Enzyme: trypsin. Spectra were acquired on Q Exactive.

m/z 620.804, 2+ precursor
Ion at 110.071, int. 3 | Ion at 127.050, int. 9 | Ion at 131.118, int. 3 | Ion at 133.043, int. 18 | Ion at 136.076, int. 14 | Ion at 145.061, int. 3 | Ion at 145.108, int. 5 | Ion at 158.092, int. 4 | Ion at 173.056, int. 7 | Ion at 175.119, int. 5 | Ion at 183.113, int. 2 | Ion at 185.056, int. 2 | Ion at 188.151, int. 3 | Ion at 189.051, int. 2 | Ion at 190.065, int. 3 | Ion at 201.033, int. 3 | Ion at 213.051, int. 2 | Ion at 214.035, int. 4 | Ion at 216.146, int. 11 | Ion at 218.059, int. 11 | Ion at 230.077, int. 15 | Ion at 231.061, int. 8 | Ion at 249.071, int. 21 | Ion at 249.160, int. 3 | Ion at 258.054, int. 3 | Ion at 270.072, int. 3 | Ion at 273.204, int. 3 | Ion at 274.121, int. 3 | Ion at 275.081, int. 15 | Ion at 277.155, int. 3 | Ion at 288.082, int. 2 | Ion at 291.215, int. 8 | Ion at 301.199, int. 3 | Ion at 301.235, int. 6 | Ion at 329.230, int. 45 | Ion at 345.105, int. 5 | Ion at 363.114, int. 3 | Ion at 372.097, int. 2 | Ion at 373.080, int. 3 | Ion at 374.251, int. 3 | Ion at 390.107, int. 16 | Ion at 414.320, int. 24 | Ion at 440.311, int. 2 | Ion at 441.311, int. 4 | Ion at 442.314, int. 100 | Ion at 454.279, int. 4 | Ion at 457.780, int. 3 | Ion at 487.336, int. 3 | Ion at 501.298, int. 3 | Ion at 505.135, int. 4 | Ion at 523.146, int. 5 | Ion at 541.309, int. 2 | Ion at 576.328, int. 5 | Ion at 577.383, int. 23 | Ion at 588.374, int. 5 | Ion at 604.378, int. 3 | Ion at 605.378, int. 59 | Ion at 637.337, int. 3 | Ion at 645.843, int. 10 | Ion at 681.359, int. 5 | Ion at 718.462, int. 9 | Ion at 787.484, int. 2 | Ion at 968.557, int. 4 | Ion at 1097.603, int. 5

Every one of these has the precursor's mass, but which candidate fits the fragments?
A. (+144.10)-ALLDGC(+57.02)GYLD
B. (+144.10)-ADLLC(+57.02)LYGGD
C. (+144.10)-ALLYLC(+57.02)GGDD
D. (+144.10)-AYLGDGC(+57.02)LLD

C; (+144.10)-ALLYLC(+57.02)GGDD.

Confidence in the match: firm, 99%
Annotated peaks: 249.071 = y2; 363.114 = y4; 523.146 = y5; 216.146 = b1; 329.230 = b2; 442.314 = b3; 605.378 = b4; 718.462 = b5; 231.061 = y2-H2O; 288.082 = y3-H2O; 345.105 = y4-H2O; 505.135 = y5-H2O; 188.151 = a1; 301.235 = a2; 414.320 = a3; 577.383 = a4; 145.061 = internal GD-CO; 173.056 = internal GD; 190.065 = internal C(+57.02)G-CO; 218.059 = internal C(+57.02)G; 230.077 = internal GGD; 249.160 = internal LY-CO; 274.121 = internal LC(+57.02); 275.081 = internal C(+57.02)GG; 277.155 = internal LY; 390.107 = internal C(+57.02)GGD; 133.043 = imm(C(cam)); 136.076 = imm(Y); 145.108 = cleaved tag